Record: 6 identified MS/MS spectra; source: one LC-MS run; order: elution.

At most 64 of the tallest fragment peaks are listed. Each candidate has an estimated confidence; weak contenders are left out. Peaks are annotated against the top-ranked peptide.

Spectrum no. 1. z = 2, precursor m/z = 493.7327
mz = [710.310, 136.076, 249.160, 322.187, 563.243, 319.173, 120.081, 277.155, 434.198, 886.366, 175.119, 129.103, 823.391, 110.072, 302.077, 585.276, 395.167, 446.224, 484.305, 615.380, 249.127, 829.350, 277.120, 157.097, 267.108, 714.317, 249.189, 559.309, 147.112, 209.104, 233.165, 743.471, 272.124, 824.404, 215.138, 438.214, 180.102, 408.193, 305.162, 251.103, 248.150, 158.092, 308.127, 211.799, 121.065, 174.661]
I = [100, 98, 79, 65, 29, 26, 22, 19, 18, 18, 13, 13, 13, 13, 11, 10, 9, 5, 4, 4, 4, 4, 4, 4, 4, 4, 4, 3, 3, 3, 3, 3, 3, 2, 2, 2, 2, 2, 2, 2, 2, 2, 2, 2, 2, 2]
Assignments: 175.119 (y1+), 319.173 (y3+), 434.198 (y4+), 563.243 (y5+), 710.310 (y6+), 823.391 (y7+), 277.155 (b2+), 158.092 (y1-NH3+), 249.160 (a2+), 277.120 (internal-FE), 120.081 (immonium F), 136.076 (immonium Y)
Match: YLFEDGSR (99%)
Mass error: +0.3 ppm; Backbone bonds with an ion: 6 of 7

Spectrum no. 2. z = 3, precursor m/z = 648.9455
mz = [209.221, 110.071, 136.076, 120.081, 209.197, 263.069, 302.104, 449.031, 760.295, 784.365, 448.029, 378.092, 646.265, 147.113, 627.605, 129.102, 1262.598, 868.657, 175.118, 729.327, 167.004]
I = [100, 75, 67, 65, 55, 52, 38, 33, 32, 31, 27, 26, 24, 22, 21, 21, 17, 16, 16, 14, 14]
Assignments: 147.113 (y1+), 646.265 (y5+), 760.295 (y6+), 1262.598 (y10+), 784.365 (y13++), 263.069 (b2+), 378.092 (b3+), 129.102 (y1-H2O+), 110.071 (immonium H), 120.081 (immonium F)
Match: M[Oxidation]DDPAHLEIFNHDC[Carbamidomethyl]SK (90%)
Mass error: +0.2 ppm; Backbone bonds with an ion: 6 of 15

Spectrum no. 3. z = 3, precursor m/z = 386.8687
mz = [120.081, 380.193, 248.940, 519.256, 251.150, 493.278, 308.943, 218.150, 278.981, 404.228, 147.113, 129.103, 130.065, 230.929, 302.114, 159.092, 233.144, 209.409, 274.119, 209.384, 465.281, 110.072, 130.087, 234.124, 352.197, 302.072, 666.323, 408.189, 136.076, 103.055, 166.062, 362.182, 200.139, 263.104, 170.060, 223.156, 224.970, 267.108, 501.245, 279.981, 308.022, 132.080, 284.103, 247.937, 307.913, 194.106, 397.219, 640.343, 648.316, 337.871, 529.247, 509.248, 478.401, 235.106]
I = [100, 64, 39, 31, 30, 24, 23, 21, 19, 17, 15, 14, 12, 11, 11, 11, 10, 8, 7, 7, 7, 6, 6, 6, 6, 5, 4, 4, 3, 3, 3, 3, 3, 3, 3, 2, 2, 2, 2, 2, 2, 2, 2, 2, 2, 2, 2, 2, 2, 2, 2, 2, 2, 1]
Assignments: 147.113 (y1+), 218.150 (y2+), 404.228 (y3+), 519.256 (y4+), 666.323 (y5+), 251.150 (b2+), 380.193 (b3+), 493.278 (b4+), 640.343 (b5+), 129.103 (y1-H2O+), 130.087 (y1-NH3+), 200.139 (y2-H2O+), 194.106 (y3-NH3++), 501.245 (y4-H2O+), 648.316 (y5-H2O+), 362.182 (b3-H2O+), 223.156 (a2+), 352.197 (a3+), 465.281 (a4+), 235.106 (internal-FD-CO), 263.104 (internal-FD), 267.108 (internal-HE), 274.119 (internal-DW-CO), 302.114 (internal-DW), 110.072 (immonium H), 120.081 (immonium F), 159.092 (immonium W)
Match: IHEIFDWAK (99%)
Mass error: -2.3 ppm; Backbone bonds with an ion: 7 of 8

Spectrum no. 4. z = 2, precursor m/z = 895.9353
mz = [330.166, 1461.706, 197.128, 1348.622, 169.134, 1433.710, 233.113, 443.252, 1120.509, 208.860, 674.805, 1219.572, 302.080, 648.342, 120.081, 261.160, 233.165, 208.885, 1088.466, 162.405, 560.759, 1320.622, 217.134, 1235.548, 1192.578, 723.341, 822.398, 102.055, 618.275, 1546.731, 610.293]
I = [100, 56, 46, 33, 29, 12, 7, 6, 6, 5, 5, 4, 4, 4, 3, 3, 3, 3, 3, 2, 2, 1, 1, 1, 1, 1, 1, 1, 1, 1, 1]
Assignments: 233.113 (y2+), 330.166 (y3+), 443.252 (y4+), 261.160 (b2+), 648.342 (b6+), 1120.509 (b10+), 560.759 (b10++), 1219.572 (b11+), 610.293 (b11++), 1348.622 (b12+), 1461.706 (b13+), 233.165 (a2+), 1320.622 (a12+), 1433.710 (a13+), 169.134 (internal-PV-CO), 197.128 (internal-PV), 102.055 (immonium E), 120.081 (immonium F)
Match: IFGSSRPEMDVEIPVD (90%)
Mass error: +0.2 ppm; Backbone bonds with an ion: 7 of 15

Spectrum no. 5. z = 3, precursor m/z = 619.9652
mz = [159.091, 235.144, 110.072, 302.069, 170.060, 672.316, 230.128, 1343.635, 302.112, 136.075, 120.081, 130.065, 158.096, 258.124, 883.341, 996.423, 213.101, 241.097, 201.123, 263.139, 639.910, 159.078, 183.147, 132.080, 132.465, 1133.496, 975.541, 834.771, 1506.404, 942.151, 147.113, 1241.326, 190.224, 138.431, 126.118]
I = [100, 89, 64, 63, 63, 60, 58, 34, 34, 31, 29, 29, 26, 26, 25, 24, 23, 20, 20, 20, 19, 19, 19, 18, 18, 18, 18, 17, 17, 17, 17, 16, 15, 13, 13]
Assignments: 883.341 (y7+), 996.423 (y8+), 1133.496 (y9+), 1343.635 (y11+), 672.316 (y11++), 258.124 (b2+), 975.541 (b9+), 230.128 (a2+), 110.072 (immonium H), 159.091 (immonium W)
Match: WASAVPIHLMADMMER (90%)
Mass error: +0.1 ppm; Backbone bonds with an ion: 5 of 15

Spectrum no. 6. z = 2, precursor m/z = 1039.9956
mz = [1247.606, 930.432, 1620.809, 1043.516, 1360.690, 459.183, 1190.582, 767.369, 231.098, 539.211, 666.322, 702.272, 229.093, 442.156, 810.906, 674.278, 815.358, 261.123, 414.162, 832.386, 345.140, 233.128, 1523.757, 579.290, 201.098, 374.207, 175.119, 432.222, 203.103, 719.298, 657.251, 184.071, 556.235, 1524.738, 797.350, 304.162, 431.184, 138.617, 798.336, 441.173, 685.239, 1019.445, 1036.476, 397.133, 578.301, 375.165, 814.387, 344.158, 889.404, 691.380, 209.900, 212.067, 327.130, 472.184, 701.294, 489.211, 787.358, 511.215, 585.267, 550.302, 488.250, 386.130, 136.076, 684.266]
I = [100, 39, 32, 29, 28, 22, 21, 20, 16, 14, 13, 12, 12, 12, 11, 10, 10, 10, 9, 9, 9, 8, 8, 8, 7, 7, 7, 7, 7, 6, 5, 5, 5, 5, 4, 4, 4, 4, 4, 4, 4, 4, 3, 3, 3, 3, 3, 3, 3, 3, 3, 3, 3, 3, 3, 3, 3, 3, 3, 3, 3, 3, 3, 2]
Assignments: 175.119 (y1+), 304.162 (y2+), 432.222 (y3+), 579.290 (y4+), 666.322 (y5+), 767.369 (y6+), 930.432 (y7+), 1043.516 (y8+), 1190.582 (y9+), 1247.606 (y10+), 1360.690 (y11+), 1523.757 (y12+), 1620.809 (y13+), 810.906 (y13++), 231.098 (b2+), 345.140 (b3+), 459.183 (b4+), 556.235 (b5+), 719.298 (b6+), 832.386 (b7+), 889.404 (b8+), 1036.476 (b9+), 327.130 (b3-H2O+), 441.173 (b4-H2O+), 442.156 (b4-NH3+), 539.211 (b5-NH3+), 701.294 (b6-H2O+), 702.272 (b6-NH3+), 815.358 (b7-NH3+), 1019.445 (b9-NH3+), 203.103 (a2+), 201.098 (internal-NN-CO), 229.093 (internal-NN), 233.128 (internal-PY-CO), 261.123 (internal-PY), 374.207 (internal-PYL), 375.165 (internal-NPY), 488.250 (internal-NPYL), 489.211 (internal-NNPY), 578.301 (internal-PYLGF), 691.380 (internal-PYLGFI), 136.076 (immonium Y)
Match: TENNPYLGFIYTSFQER (99%)
Mass error: +1.0 ppm; Backbone bonds with an ion: 15 of 16

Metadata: The analysed material came from Arabidopsis thaliana. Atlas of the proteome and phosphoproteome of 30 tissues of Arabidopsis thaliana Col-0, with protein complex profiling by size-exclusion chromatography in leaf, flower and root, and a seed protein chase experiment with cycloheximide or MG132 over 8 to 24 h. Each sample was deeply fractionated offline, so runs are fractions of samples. Sample conditions: strain: Columbia-0; genotype: wild type. The proteins were cleaved with trypsin. Instrument: Q Exactive HF, HCD.